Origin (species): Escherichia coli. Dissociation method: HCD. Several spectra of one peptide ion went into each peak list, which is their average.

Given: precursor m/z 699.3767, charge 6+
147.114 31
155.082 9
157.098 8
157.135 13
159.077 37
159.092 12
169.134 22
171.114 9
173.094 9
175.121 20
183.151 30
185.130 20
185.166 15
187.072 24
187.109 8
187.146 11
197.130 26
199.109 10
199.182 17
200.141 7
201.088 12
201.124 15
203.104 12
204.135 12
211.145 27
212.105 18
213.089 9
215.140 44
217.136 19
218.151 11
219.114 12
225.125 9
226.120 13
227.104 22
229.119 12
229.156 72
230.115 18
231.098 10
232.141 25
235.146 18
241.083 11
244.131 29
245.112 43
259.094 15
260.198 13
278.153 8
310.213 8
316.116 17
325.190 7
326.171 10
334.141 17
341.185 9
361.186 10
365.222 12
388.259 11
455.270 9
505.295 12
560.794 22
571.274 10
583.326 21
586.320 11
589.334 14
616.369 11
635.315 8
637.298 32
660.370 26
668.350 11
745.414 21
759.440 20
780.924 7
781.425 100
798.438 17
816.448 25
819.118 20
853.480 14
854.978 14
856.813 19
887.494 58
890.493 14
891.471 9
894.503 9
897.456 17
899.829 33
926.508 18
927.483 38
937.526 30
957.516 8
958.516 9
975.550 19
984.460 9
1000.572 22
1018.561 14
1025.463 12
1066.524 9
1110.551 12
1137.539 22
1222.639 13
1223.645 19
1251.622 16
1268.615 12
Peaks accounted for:
175.121: y(1) +R
232.141: y(2) +G
361.186: y(3) +E
637.298: y(5) +FE
560.794: y(9)(2+)
780.924: y(13)(2+)
781.425: y(19)(3+)
819.118: y(20)(3+) +L
856.813: y(21)(3+) +L
899.829: y(22)(3+) +E
937.526: y(23)(3+) +L
203.104: b(2) +TT
897.456: b(8)
1268.615: b(11) +IEE
316.116: internal EEG
Candidates, best first:
1. TTNTHTLQIEEILELLPHRFPFLLVDRVLDFEEGR (prob. 90%)
Modifications: none
Protein: 3-hydroxyacyl-[acyl-carrier-protein] dehydratase FabZ (fabZ, P0A6Q6)
Position in protein: 2-36
Organism: Escherichia coli